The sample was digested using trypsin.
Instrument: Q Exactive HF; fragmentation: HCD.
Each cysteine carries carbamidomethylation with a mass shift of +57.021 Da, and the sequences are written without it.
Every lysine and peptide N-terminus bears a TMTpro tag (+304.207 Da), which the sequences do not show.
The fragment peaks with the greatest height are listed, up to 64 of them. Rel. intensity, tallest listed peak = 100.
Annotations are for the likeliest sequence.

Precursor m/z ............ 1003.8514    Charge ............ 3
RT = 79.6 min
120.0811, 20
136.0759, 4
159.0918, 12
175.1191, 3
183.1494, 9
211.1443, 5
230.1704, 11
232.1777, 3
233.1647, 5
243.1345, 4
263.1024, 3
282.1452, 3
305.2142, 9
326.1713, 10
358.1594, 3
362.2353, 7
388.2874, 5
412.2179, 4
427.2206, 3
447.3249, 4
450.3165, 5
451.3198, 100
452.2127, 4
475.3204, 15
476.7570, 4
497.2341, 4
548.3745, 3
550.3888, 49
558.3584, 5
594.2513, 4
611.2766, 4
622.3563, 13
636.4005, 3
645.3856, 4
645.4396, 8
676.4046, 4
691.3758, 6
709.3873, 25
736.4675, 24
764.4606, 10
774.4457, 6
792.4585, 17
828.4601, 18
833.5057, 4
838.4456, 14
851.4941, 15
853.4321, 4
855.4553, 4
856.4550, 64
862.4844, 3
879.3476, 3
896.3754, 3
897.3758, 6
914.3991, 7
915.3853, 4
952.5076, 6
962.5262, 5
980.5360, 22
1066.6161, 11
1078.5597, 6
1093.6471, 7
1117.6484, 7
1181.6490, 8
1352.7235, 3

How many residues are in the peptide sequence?
Peptide length = 21 residues.

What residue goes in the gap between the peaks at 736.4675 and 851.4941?
Spacing 115.0266 -> aspartate (D), residue mass 115.0269.

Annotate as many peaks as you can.
* 451.3198 = y1+
* 550.3888 = y2+
* 736.4675 = y3+
* 851.4941 = y4+
* 980.5360 = y5+
* 362.2353 = b1+
* 475.3204 = b2+
* 622.3563 = b3+
* 709.3873 = b4+
* 856.4550 = b5+
* 962.5262 = y5-H2O+
* 558.3584 = b3-CH4SO+
* 645.3856 = b4-CH4SO+
* 691.3758 = b4-H2O+
* 792.4585 = b5-CH4SO+
* 838.4456 = b5-H2O+
* 447.3249 = a2+
* 828.4601 = a5+
* 183.1494 = internal PL-CO
* 211.1443 = internal PL
* 243.1345 = internal IE
* 263.1024 = internal DF
* 326.1713 = internal PLD
* 358.1594 = internal IED
* 497.2341 = internal PLDGN
* 611.2766 = internal PLDGNN
* 120.0811 = imm(F)
* 159.0918 = imm(W)
* 305.2142 = cleaved tag

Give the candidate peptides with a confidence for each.
GLM[Oxidation]SFPLDGNNSTDFIEDWVK - 0.90

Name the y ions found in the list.
y1, y2, y3, y4 and y5.